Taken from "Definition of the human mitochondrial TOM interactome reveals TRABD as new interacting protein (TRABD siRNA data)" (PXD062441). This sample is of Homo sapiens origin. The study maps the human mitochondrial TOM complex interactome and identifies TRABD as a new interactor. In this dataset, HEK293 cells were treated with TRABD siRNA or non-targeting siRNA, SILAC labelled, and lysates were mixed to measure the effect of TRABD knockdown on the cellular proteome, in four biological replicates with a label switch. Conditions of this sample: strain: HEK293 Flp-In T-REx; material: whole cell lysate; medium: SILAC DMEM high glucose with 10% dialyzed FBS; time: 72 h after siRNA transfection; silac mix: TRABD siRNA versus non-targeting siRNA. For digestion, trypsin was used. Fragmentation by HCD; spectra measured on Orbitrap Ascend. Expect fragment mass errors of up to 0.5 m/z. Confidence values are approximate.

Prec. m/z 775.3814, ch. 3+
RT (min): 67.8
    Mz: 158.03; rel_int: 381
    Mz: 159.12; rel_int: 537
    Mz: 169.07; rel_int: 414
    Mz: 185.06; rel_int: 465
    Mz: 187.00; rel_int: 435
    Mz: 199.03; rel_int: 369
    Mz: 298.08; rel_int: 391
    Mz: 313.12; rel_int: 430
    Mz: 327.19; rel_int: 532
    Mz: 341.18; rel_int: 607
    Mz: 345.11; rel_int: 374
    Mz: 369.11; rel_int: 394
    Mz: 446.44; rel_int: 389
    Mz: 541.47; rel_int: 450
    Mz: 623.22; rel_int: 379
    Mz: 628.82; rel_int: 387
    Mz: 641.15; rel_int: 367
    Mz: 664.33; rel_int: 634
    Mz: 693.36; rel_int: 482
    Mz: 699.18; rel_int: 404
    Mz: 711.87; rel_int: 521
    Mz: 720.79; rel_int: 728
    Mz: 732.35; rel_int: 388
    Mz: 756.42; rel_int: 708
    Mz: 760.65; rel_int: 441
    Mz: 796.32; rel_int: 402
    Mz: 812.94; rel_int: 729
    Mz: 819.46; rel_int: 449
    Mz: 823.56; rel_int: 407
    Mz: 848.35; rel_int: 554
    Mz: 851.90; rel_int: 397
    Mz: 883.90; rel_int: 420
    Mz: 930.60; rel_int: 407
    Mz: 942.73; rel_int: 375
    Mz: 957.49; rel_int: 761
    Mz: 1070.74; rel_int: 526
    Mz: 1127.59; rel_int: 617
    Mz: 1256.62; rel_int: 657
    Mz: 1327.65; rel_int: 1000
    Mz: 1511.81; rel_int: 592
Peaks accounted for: 1327.65: y12; 957.49: y8; 812.94: y15++; 720.79: y13++; 756.42: y14++; 1256.62: y11; 664.33: y12++; 1127.59: y10; 1511.81: y14; 848.35: y16++; 185.06: y1; 883.90: y17++; 169.07: b2-NH3; 796.32: b9-NH3; 628.82: y11++; 158.03: a2
Match: NAGGEEAALALAEGLHC[Carbamidomethyl]GSALFR[Label:13C(6)15N(4)]
Confidence in the match: good
Modified residues: carbamidomethylation on C17 and a heavy SILAC label on R23
Molecular formula: C92[13C]6H156N26[15N]4O33S
Monoisotopic mass: 2323.1254 Da
Precursor mass error: -1.3 ppm
Intensity explained: 47%
Species: Homo sapiens
Residues the ladder does not order: N1-E6, G14-L15, H16-F22